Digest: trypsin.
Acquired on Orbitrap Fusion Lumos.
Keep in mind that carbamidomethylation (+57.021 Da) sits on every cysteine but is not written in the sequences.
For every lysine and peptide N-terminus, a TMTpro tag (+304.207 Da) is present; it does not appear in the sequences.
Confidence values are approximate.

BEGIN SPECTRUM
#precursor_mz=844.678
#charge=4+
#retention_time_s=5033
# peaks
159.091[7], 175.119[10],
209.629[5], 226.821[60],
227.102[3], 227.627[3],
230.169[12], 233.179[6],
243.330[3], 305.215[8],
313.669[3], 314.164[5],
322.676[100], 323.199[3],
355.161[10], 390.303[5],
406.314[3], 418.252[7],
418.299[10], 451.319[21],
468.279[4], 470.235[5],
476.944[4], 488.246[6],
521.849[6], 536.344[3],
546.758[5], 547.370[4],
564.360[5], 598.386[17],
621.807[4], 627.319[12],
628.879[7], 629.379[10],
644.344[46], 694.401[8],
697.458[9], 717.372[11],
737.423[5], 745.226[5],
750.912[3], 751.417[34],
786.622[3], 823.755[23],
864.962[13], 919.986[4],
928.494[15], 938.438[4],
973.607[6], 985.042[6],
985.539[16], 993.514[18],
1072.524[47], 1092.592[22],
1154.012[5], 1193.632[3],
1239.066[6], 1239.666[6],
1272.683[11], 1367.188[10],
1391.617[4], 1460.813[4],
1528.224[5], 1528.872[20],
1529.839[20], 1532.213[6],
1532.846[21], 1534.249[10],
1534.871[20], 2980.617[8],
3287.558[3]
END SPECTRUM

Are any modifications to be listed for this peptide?
Modifications to report: none.

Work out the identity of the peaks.
175.119 (y1), 418.252 (y3), 209.629 (y3²⁺), 644.344 (y5), 322.676 (y5²⁺), 546.758 (y9²⁺), 468.279 (b1), 564.360 (b5²⁺), 628.879 (b6²⁺), 694.401 (b7²⁺), 751.417 (b8²⁺), 928.494 (b11²⁺), 985.042 (b12²⁺), 627.319 (y5-NH3), 313.669 (y5-H2O²⁺), 314.164 (y5-NH3²⁺), 919.986 (b11-NH3²⁺), 355.161 (internal-PEQ), 470.235 (internal-PESR), 159.091 (Imm-W), 305.215 (tag ion), 629.379 (b6²⁺ 13C)

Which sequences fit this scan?
YKGLGEMNPEQLWETTMDPESRR
Probability: 99%

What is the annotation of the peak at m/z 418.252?
It is y3 at m/z 418.252: the last 3 residues (SRR), charge 1+.

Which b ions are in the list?
b1, b5, b6, b7, b8, b11 and b12.

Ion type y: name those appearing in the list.
y1, y3, y5 and y9.

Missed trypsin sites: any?
2: after K2 and R22.